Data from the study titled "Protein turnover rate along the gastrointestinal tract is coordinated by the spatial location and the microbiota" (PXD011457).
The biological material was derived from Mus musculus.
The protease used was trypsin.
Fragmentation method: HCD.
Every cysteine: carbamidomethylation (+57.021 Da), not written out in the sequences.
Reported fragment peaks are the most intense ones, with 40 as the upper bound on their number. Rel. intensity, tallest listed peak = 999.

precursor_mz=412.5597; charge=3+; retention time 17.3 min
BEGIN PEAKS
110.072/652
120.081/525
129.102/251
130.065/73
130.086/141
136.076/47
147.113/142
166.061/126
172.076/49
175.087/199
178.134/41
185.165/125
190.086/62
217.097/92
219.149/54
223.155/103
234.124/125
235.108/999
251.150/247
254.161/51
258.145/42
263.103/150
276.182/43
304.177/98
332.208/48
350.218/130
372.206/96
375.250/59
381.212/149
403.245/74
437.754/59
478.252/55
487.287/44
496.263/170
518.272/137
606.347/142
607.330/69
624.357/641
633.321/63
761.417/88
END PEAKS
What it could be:
1. DFVLHPRSHK	very high
Mods: none | Elemental formula: C56H86N18O14 | Theoretical neutral mass: 1234.6571 Da | Share of listed intensity explained: 73% | Cleavages seen: 5 of 9 | Species: Mus musculus | Residues whose order the peaks leave open: D1-F2, P6-H9
Peak labels: y1 at 147.113, y5 at 624.357, y6 at 761.417, y6++ at 381.212, y7++ at 437.754, y8++ at 487.287, b2 at 263.103, y1-H2O at 129.102, y1-NH3 at 130.086, y5-H2O at 606.347, y5-NH3 at 607.330, y6-H2O++ at 372.206, a2 at 235.108, internal-LH-CO at 223.155, internal-LH at 251.150, internal-PR at 254.161, internal-VLH at 350.218, internal-HPRS at 478.252, imm. H at 110.072, imm. F at 120.081